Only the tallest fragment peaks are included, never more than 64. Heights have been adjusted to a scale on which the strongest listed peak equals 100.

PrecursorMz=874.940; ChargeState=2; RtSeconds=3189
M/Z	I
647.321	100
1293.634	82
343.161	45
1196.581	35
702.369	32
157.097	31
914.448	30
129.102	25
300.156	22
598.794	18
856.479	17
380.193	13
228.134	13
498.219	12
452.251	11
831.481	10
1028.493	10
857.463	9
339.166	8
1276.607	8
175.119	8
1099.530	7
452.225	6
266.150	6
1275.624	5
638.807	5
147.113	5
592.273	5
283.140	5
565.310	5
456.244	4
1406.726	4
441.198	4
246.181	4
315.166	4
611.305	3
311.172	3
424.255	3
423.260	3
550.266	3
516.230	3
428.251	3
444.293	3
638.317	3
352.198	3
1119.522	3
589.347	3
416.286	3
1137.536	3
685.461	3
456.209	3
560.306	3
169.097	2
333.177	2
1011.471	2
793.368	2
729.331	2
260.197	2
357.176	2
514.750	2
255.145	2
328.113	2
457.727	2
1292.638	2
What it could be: {"[Carbamyl]-IADLPPANPDHIGGYR": 0.99}
Modified residues: carbamylation on the N-terminus
Chemical formula: C77H117N23O24
Calculated monoisotopic mass: 1747.8642 Da
Precursor neutral mass: 1747.865 Da
Stretches of unproven order: P9-D10, G13-Y15
Matched peaks: 129.102 -> a1 | 157.097 -> b1 | 169.097 -> internal-PA | 175.119 -> y1 | 228.134 -> b2 | 266.150 -> internal-PPA | 283.140 -> internal-PAN | 300.156 -> internal-ADL | 315.166 -> a3 | 343.161 -> b3 | 380.193 -> internal-PPAN | 428.251 -> a4 | 452.225 -> y4 | 456.244 -> b4 | 457.727 -> y8^2 | 514.750 -> y9^2 | 550.266 -> y10^2 | 565.310 -> y5 | 592.273 -> internal-PPANPD | 598.794 -> y11^2 | 638.317 -> y12-H2O^2 | 638.807 -> y12-NH3^2 | 647.321 -> y12^2 | 702.369 -> y6 | 914.448 -> y8 | 1011.471 -> y9-NH3 | 1028.493 -> y9 | 1099.530 -> y10 | 1196.581 -> y11 | 1275.624 -> y12-H2O | 1276.607 -> y12-NH3 | 1293.634 -> y12 | 1406.726 -> y13

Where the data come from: Species: Homo sapiens. Sample conditions: clinical group: histologically normal; time: adult; material: CD4+ T cells; extract: basic reversed-phase peptide fractionation; method: basic reversed-phase fractionation, LTQ Orbitrap Elite; fraction: 06. Digestion of the proteins employed trypsin. Peptides were fragmented with HCD.